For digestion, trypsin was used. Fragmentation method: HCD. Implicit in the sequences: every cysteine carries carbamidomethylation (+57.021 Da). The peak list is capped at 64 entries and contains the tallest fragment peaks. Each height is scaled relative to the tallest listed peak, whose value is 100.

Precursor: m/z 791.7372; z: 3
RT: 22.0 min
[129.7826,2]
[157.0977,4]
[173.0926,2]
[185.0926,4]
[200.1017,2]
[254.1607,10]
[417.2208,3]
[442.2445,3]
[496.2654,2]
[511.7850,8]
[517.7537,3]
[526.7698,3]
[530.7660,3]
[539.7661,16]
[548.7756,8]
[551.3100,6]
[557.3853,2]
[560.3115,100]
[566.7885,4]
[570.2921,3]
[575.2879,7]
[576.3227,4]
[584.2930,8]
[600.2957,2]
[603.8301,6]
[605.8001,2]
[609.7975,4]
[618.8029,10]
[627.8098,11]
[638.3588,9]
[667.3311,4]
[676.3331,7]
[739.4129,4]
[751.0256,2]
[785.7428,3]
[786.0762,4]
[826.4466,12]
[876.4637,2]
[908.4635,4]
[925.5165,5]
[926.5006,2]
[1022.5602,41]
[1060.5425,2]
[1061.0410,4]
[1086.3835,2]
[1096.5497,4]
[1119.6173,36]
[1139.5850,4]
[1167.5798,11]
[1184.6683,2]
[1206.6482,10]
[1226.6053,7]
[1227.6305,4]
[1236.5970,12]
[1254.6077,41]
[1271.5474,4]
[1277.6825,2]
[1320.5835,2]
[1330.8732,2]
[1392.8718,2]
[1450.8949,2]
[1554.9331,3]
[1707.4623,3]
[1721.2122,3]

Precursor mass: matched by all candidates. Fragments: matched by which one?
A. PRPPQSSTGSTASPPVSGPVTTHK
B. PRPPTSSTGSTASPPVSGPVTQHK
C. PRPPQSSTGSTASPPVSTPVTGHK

C
The b and y ions that match come to 21 for A, 2 for B and 23 for C.

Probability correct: 90%
Fragment ions: internal-SP-CO (157.0977), internal-TA (173.0926), internal-SP (185.0926), b2 (254.1607), b8-H2O++ (417.2208), y4 (442.2445), y10++ (511.7850), b11-H2O++ (539.7661), b11++ (548.7756), y11-H2O++ (551.3100), y11++ (560.3115), b12-H2O++ (575.2879), b5 (576.3227), b12++ (584.2930), y12++ (603.8301), b13-H2O++ (618.8029), b13++ (627.8098), y6 (638.3588), b14-H2O++ (667.3311), b14++ (676.3331), y7 (739.4129), precursor-H2O+++ (785.7428), precursor-NH3+++ (786.0762), y8 (826.4466), b9 (908.4635), y9 (925.5165), y10 (1022.5602), y22++ (1060.5425), y22++ isotope (1061.0410), b11 (1096.5497), y11 (1119.6173), a12 (1139.5850), b12 (1167.5798), y12 (1206.6482), b13-H2O (1236.5970), b13 (1254.6077), y13 (1277.6825)